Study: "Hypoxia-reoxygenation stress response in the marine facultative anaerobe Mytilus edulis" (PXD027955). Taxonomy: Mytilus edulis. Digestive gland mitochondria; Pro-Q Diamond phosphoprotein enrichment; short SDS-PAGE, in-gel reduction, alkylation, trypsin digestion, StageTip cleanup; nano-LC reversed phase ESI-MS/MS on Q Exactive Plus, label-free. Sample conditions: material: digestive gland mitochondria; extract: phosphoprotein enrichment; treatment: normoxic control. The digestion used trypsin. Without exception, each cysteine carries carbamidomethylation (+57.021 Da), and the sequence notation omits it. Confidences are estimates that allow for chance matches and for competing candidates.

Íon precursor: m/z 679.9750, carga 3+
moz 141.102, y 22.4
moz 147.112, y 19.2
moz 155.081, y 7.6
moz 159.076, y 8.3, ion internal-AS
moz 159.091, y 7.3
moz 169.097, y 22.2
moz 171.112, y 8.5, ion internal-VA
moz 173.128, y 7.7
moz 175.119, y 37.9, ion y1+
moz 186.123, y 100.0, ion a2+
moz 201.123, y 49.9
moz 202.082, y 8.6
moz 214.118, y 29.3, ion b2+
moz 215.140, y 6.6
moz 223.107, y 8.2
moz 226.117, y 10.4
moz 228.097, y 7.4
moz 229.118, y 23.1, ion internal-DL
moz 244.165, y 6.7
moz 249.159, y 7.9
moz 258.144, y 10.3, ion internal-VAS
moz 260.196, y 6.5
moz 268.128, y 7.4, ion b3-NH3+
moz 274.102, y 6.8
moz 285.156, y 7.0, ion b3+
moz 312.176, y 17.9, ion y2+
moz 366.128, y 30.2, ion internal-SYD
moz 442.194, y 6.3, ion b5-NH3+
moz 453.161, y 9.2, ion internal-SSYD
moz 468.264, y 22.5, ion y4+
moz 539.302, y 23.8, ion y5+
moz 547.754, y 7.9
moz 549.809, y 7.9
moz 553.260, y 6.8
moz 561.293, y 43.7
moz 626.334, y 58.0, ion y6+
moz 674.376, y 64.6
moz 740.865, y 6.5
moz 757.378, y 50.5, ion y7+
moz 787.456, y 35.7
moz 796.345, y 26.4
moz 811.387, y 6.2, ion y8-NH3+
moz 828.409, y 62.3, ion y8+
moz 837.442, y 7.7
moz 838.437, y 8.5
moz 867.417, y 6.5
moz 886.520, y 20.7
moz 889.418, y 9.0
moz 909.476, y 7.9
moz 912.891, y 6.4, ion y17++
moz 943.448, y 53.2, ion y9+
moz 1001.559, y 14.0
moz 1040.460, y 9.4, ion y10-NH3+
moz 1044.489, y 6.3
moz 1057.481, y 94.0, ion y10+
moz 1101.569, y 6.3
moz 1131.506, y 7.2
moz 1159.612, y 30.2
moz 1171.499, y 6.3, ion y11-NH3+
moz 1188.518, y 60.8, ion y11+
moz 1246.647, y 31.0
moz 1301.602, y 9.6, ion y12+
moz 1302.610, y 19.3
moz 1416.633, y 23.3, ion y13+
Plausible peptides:
  NVASSYDLMNDAMSAGVHR, probability 0.99
Formula: C83H132N26O30S2; Theoretical neutral mass: 2036.9044 Da; Precursor mass error: -0.6 ppm; Explained intensity: 57%; Backbone bonds with an ion: 14 of 18; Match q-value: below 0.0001
Likely co-fragmented peptide: ISTGDVILGDELK/2 at m/z 680.37, with y1+ 147.112, b2+ 201.123, y2+ 260.196, y7+ 787.456, y8+ 886.520, y11+ 1159.612, y12+ 1246.647